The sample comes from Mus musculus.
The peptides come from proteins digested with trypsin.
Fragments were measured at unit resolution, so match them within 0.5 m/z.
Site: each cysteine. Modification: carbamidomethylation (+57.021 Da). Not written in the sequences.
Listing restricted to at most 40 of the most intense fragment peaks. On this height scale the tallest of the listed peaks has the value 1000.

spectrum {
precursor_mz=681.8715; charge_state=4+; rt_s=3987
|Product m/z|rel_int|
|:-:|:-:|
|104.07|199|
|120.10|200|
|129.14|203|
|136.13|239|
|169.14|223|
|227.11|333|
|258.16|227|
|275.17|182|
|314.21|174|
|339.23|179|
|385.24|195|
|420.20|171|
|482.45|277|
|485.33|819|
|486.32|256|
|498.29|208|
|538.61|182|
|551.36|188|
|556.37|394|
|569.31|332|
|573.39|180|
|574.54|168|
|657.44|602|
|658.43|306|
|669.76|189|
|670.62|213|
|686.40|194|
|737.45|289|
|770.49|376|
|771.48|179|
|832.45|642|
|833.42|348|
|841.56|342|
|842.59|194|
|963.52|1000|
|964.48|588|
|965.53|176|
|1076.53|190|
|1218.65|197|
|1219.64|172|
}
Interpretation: KGPTAFTEMLAAPAPESALAITAPIQK, firm, 99%
Modified residues: none; Formula: C123H202N30O37S; Monoisotopic mass: 2723.4568 Da; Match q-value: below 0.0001; Protein match: Nascent polypeptide-associated complex subunit alpha, muscle-specific form (Naca, P70670); Measured neutral mass: 2723.457 Da; Order taken from the database: K1-E8, P13-A14, P15-L19, P24-I25, Q26-K27
Ions assigned: 275.17 -> y2+, 485.33 -> y4+, 556.37 -> y5+, 657.44 -> y6+, 770.49 -> y7+, 841.56 -> y8+, 669.76 -> y13++, 832.45 -> b8+, 963.52 -> b9+, 482.45 -> b9++, 1076.53 -> b10+, 1218.65 -> b12+, 129.14 -> y1-H2O+, 258.16 -> y2-NH3+, 169.14 -> b2-NH3+, 686.40 -> b7-NH3+, 104.07 -> immonium M, 120.10 -> immonium F, 486.32 -> y4+ isotope, 771.48 -> y7+ isotope, 833.42 -> b8+ isotope, 842.59 -> y8+ isotope, 964.48 -> b9+ isotope, 1219.64 -> b12+ isotope